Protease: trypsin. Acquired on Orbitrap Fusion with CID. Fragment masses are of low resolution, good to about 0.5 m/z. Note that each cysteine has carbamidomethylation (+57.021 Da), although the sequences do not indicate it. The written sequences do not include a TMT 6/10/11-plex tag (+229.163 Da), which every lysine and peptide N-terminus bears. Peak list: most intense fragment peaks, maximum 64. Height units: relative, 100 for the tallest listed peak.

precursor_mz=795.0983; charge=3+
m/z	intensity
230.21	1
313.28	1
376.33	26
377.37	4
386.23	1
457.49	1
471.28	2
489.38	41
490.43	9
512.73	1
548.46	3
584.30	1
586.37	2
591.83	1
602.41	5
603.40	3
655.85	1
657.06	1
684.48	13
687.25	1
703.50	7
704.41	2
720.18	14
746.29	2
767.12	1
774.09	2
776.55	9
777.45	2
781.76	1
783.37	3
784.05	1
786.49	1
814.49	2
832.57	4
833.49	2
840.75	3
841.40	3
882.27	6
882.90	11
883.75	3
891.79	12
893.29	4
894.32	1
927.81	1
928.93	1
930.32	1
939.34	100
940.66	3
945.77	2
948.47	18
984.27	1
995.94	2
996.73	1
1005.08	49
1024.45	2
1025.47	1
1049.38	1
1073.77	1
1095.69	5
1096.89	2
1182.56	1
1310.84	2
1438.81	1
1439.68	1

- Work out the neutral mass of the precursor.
  The m/z less the proton mass (1.00728), all multiplied by 3, is 2382.273 Da.

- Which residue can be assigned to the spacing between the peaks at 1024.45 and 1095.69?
  The two peaks differ by 71.24; this matches alanine (A), residue mass 71.04.

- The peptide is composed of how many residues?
  Its length is 18 residues.

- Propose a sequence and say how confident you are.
  GVCAEFMASQGALETLLK
Confidence in the match: almost certain

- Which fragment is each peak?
  376.33 y1, 377.37 y1+i, 471.28 y2-18, 489.38 y2, 490.43 y2+i, 548.46 b8^2, 602.41 y3, 684.48 b11^2, 703.50 y4, 704.41 y4+i, 720.18 b12^2, 776.55 b13^2, 814.49 y5-18, 832.57 y5, 833.49 y5+i, 841.40 b14^2, 882.90 b15-18^2 or b15-17^2, 891.79 b15^2, 939.34 b16-18^2, 1024.45 b7, 1025.47 b7+i, 1095.69 b8, 1096.89 b8+i, 1182.56 b9

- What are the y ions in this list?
  y1, y2, y3, y4 and y5.

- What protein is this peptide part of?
  UBR-type domain-containing protein (PAPYR_8638, A0ABQ8UDN7), residues 139 to 156.